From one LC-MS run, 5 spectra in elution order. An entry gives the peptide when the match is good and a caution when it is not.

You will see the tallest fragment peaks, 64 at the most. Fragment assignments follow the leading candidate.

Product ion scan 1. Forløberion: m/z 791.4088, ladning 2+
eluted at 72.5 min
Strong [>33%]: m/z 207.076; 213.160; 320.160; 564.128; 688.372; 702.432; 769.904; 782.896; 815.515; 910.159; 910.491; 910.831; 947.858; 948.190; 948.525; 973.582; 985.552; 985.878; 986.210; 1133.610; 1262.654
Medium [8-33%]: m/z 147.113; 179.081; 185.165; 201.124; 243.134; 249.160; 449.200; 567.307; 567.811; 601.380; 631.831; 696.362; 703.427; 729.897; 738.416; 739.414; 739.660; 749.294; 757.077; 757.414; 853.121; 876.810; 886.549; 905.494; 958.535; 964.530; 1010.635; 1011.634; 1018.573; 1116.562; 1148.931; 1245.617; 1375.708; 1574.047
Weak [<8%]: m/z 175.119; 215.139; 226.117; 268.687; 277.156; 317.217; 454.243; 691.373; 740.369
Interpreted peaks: 147.113 (y(1)), 317.217 (y(3)), 601.380 (y(5)), 702.432 (y(6)), 815.515 (y(7)), 886.549 (y(8)), 973.582 (y(9)), 1133.610 (y(10)), 567.307 (y(10)(2+)), 1262.654 (y(11)), 631.831 (y(11)(2+)), 688.372 (y(12)(2+)), 207.076 (b(1)), 320.160 (b(2)), 449.200 (b(3)), 1245.617 (y(11)-NH3), 749.294 (b(6)-H2O), 179.081 (a(1)), 782.896 (precursor-NH3(2+)), 567.811 (y(10)(2+) 13C)
Rank 1: [Carbamyl]-YLEC[Carbamidomethyl]SALTQRGLK, probability 99%
Share of listed intensity explained: 40%; Order not shown by the fragments: Q9-R10, G11-L12

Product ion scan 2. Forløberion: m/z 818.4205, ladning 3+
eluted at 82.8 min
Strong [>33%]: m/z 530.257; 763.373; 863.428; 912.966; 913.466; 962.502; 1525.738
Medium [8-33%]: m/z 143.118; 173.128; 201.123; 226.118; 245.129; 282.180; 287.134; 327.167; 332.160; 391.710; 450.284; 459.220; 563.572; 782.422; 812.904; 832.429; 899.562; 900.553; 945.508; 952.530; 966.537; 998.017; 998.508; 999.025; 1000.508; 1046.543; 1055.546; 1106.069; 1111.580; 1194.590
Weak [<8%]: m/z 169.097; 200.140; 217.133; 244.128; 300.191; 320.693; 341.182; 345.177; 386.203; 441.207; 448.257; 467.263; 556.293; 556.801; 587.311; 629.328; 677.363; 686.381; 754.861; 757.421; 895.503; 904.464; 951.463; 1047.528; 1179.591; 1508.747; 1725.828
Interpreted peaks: 1047.528 (y(9)), 1194.590 (y(10)), 1525.738 (y(13)), 763.373 (y(13)(2+)), 812.904 (y(14)(2+)), 863.428 (y(15)(2+)), 912.966 (y(16)(2+)), 962.502 (y(17)(2+)), 998.017 (y(18)(2+)), 244.128 (b(2)), 345.177 (b(3)), 459.220 (b(4)), 530.257 (b(5)), 629.328 (b(6)), 754.861 (y(13)-NH3(2+)), 904.464 (y(16)-NH3(2+)), 226.118 (b(2)-H2O), 327.167 (b(3)-H2O), 441.207 (b(4)-H2O), 169.097 (int PA), 173.128 (int VT-CO), 201.123 (int VT), 282.180 (int VVT-H2O), 287.134 (int TNA), 300.191 (int VVT), 332.160 (int PAY), 386.203 (int VTNA), 913.466 (y(16)(2+) 13C)
Rank 1: [Carbamyl]-TVTNAVVTVPAYFNDSQRQATK, probability 90%
Share of listed intensity explained: 65%; Protein match: Heat shock cognate 71 kDa protein (HSPA8, P11142); Residues: 138-159; Species: Homo sapiens; Order not shown by the fragments: T1-V2, P10-Y12, N14-K22

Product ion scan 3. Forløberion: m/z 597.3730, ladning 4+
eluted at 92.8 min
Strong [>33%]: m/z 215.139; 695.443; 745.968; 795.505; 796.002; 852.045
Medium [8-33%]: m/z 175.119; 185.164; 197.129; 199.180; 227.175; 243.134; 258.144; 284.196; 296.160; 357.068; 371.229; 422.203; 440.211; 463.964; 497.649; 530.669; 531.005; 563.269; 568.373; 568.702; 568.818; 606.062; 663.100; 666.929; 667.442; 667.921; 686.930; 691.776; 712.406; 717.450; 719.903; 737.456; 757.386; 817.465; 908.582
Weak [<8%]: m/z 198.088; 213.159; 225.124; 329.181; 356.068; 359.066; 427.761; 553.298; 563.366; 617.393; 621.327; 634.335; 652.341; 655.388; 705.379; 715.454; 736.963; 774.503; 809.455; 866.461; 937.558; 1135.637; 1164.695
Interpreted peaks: 175.119 (y(1)), 666.929 (y(11)(2+)), 695.443 (y(12)(2+)), 463.964 (y(12)(3+)), 745.968 (y(13)(2+)), 497.649 (y(13)(3+)), 795.505 (y(14)(2+)), 530.669 (y(14)(3+)), 852.045 (y(15)(2+)), 568.373 (y(15)(3+)), 908.582 (y(16)(2+)), 606.062 (y(16)(3+)), 691.776 (y(19)(3+)), 715.454 (y(20)(3+)), 243.134 (b(2)), 686.930 (y(12)-NH3(2+)), 736.963 (y(13)-H2O(2+)), 737.456 (y(13)-NH3(2+)), 225.124 (b(2)-H2O), 296.160 (b(3)-H2O), 440.211 (b(5)-H2O), 553.298 (b(6)-H2O), 215.139 (a(2)), 185.164 (int LV-CO), 197.129 (int VP), 199.180 (int LL-CO), 213.159 (int LV), 227.175 (int LL), 258.144 (int SGL), 284.196 (int GLL), 329.181 (int LASG), 371.229 (int SGLL), 531.005 (y(14)(3+) 13C), 796.002 (y(14)(2+) 13C)
Rank 1: Q[Deamidated]LASGLLLVTGPLVLNRVPLRR, probability 90%
Share of listed intensity explained: 73%; Protein match: Large ribosomal subunit protein eL6 (RPL6, Q02878); Residues: 167-188; Species: Homo sapiens; Order not shown by the fragments: Q1-L2, S4-L6, P12-R21

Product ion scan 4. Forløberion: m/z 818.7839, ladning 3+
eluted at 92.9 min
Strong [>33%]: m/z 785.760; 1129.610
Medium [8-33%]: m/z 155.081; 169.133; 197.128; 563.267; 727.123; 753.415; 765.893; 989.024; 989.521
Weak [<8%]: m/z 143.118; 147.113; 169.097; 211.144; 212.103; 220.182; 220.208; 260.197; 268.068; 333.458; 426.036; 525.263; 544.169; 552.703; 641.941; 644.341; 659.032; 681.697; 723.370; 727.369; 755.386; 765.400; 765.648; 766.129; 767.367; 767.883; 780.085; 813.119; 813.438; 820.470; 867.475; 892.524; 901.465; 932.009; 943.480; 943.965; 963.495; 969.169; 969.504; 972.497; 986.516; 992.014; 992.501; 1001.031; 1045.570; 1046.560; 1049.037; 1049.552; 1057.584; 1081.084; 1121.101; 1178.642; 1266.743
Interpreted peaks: 147.113 (y(1)), 260.197 (y(2)), 867.475 (y(15)(2+)), 932.009 (y(16)(2+)), 989.024 (y(17)(2+)), 1045.570 (y(18)(2+)), 1081.084 (y(19)(2+)), 1129.610 (y(20)(2+)), 753.415 (y(20)(3+)), 785.760 (y(21)(3+)), 197.128 (b(2)), 969.504 (b(9)), 1121.101 (y(20)-NH3(2+)), 169.133 (a(2)), 525.263 (int PAINQ[Deamidated]), 989.521 (y(17)(2+) 13C)
Rank 1: VPPAINQ[Deamidated]FTQALDRQTATQLLK, probability 40%; alternatively VPPAIN[Deamidated]QFTQALDRQTATQLLK, probability 15%; alternatively VPPAINQFTQALDRQ[Deamidated]TATQLLK, probability 10%; alternatively VPPAINQFTQ[Deamidated]ALDRQTATQLLK, probability 10%

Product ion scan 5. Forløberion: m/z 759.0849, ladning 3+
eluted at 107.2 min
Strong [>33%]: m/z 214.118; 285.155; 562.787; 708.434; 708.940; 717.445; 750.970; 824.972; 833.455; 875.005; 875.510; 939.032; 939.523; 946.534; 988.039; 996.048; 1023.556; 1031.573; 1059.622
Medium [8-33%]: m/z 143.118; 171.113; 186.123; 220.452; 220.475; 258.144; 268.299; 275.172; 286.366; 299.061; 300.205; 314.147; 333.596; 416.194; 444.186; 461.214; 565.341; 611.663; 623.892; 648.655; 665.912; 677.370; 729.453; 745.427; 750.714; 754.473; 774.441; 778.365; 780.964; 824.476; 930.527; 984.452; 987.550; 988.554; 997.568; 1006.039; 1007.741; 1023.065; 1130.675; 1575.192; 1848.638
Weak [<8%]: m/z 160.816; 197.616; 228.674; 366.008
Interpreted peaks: 275.172 (y(2)), 774.441 (y(7)), 745.427 (y(13)(2+)), 780.964 (y(14)(2+)), 824.476 (y(15)(2+)), 875.005 (y(16)(2+)), 939.032 (y(17)(2+)), 996.048 (y(18)(2+)), 1031.573 (y(19)(2+)), 214.118 (b(2)), 285.155 (b(3)), 258.144 (y(2)-NH3), 930.527 (y(17)-NH3(2+)), 987.550 (y(18)-NH3(2+)), 1023.065 (y(19)-NH3(2+)), 186.123 (a(2)), 314.147 (int ANQ), 875.510 (y(16)(2+) 13C)
Rank 1: [Carbamyl]-AVANQTSATFLRVVGSELIQK, probability 90%
Share of listed intensity explained: 36%; Protein match: 26S proteasome regulatory subunit 4 (PSMC1, P62191); Residues: 238-258; Species: Homo sapiens; Order not shown by the fragments: A1-V2, T9-V14, G15-I19, Q20-K21

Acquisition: The specimen is from Homo sapiens. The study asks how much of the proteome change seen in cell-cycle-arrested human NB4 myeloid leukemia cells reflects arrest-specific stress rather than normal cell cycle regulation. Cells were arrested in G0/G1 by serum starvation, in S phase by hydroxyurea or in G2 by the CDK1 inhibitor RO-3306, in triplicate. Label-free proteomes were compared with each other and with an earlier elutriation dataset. Digest: trypsin. How were the ions fragmented? By HCD.